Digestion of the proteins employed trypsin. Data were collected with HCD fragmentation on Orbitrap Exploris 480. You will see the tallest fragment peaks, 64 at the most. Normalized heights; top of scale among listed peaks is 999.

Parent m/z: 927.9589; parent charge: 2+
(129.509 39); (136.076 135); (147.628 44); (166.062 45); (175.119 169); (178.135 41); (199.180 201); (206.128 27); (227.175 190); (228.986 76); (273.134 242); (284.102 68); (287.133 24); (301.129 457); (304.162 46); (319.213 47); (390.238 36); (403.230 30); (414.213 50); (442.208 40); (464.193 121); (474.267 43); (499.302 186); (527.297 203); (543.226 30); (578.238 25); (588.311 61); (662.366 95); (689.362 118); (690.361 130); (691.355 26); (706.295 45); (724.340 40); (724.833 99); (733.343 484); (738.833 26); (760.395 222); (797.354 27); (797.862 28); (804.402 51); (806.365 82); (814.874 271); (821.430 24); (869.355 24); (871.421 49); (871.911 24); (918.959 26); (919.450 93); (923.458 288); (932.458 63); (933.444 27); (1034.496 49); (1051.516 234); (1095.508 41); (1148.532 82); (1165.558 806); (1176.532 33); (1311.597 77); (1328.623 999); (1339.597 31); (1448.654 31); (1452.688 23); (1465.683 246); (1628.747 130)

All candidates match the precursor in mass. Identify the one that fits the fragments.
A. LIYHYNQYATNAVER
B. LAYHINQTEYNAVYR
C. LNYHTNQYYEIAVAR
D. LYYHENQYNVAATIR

A, sequence LIYHYNQYATNAVER.

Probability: 99%
Labelled peaks: y1+ (175.12) | y2+ (304.16) | y3+ (403.23) | y4+ (474.27) | y5+ (588.31) | y6+ (689.36) | y7+ (760.40) | y8+ (923.46) | y9+ (1051.52) | y10+ (1165.56) | y11+ (1328.62) | y12+ (1465.68) | y12++ (733.34) | y13+ (1628.75) | y13++ (814.87) | y14++ (871.42) | b2+ (227.18) | b3+ (390.24) | b4+ (527.30) | b5+ (690.36) | b6+ (804.40) | b7+ (932.46) | b12+ (1452.69) | y2-NH3+ (287.13) | y9-NH3+ (1034.50) | y11-NH3+ (1311.60) | y12-NH3+ (1448.65) | y12-H2O++ (724.34) | y12-NH3++ (724.83) | y13-NH3++ (806.37) | a2+ (199.18) | a4+ (499.30) | a5+ (662.37) | parent-H2O++ (918.96) | parent-NH3++ (919.45) | internal-YH-CO (273.13) | internal-YH (301.13) | internal-IYH (414.21) | internal-YHY (464.19) | internal-YHYN (578.24) | imm(Y) (136.08)